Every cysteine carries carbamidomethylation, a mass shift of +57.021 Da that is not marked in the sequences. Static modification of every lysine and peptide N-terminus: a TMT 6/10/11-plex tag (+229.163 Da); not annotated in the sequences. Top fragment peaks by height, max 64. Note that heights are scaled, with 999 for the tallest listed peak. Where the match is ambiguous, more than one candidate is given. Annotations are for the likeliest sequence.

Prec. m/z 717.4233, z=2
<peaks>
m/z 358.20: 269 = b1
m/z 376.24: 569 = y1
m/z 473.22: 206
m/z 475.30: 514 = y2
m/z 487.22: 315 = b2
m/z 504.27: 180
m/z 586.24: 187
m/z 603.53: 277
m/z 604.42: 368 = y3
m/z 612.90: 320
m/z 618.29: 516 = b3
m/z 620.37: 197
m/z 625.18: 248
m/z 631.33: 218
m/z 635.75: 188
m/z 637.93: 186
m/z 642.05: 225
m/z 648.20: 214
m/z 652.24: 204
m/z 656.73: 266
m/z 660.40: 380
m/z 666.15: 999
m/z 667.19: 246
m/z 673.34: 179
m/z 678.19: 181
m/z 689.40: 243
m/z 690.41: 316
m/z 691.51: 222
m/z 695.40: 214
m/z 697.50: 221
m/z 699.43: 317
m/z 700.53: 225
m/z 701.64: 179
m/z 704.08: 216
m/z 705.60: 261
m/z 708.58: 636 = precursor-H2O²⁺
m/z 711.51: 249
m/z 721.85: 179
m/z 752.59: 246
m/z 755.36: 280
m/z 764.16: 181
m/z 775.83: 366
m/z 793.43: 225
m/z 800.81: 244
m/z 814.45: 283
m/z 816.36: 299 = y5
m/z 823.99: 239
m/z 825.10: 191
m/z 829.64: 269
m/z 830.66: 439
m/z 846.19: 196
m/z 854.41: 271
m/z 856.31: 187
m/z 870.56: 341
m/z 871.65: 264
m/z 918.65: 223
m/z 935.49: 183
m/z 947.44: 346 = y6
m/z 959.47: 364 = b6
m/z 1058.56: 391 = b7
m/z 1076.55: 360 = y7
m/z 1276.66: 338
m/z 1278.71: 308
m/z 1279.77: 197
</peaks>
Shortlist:
- QEMVIEVK [99%]
Formula: C58[13C]8H114N12[15N]2O18S | Calculated monoisotopic mass: 1432.8365 Da | Matched intensity: 27% | Cleavages seen: 6 of 7 | Precursor neutral mass: 1432.832 Da

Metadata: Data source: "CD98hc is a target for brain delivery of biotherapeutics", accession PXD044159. The specimen is from Homo sapiens. Protein cleavage by trypsin. Peptides were fragmented with CID and the spectra were recorded on Orbitrap Fusion. The fragment scans are low resolution (about ±0.5 m/z).